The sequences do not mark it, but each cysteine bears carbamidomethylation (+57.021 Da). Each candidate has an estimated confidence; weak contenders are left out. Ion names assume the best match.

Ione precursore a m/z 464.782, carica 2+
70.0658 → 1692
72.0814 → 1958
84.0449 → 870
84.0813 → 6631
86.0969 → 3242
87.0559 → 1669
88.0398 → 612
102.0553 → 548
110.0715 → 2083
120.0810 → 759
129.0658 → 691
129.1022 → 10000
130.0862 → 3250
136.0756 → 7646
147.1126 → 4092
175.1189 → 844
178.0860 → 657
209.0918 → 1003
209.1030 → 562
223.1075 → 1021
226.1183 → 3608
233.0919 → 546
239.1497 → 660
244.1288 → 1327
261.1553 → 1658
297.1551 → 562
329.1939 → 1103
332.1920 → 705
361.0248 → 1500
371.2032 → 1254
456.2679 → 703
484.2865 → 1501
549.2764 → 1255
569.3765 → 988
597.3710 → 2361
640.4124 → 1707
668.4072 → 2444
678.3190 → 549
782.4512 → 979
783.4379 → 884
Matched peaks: immonium V = 72.0814; immonium K-NH3 = 84.0813; immonium L/I = 86.0969; immonium N = 87.0559; immonium D = 88.0398; y1-H2O = 129.1022; y1-NH3 = 130.0862; y1 = 147.1126; b2-NH3 = 239.1497; y2-NH3 = 244.1288; y2 = 261.1553; y3 = 332.1920; b3 = 371.2032; p-NH3 2+ = 456.2679; b4 = 484.2865; a5 = 569.3765; b5 = 597.3710; a6 = 640.4124; b6 = 668.4072; b7 = 782.4512
Likeliest peptide: VRDLLANK 99%
Modified residues: none
Molecular formula: C40H73N13O12
Bond coverage: 5 of 7
Order not fixed by the main ion series: V1-D3

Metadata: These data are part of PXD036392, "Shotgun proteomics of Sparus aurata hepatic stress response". Species of origin: Sparus aurata. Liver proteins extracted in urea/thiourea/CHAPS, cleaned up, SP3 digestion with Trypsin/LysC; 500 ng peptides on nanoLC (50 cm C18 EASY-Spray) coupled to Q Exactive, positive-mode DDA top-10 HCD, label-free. Recorded for this sample: material: liver; trial: net handling; time: 45 days. For digestion, trypsin was used. Instrument | Q Exactive.